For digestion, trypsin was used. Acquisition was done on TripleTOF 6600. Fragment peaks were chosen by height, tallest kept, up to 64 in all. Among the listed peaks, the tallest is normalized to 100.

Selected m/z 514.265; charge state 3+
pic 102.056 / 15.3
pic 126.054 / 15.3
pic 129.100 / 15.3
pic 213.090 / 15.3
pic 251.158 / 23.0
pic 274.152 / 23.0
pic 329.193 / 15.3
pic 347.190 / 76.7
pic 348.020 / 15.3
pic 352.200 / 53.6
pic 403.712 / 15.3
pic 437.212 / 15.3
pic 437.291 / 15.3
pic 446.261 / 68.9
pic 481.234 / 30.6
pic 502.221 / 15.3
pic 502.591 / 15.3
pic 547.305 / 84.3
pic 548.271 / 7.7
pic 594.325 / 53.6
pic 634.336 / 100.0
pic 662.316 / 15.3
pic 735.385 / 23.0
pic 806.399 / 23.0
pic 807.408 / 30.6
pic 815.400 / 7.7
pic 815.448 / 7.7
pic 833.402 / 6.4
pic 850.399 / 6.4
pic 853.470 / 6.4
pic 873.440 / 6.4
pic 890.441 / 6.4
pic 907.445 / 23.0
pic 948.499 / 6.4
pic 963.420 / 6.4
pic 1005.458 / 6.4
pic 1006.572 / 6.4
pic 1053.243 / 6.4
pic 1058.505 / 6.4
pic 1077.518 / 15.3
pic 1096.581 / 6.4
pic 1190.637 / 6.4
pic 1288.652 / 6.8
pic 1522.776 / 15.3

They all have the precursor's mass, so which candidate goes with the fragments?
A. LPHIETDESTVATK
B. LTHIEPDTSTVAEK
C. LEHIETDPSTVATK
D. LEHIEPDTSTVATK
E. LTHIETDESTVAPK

Answer: B

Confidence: 0.99
Labelled peaks: 274.15 [y5++] | 347.19 [y3] | 352.20 [b3] | 403.71 [b7++] | 446.26 [y4] | 547.31 [y5] | 548.27 [b10++] | 594.33 [b5] | 634.34 [y6] | 735.39 [y7] | 806.40 [b7] | 833.40 [y8-NH3] | 850.40 [y8] | 907.45 [b8] | 1058.51 [y10-H2O] | 1077.52 [b10-H2O]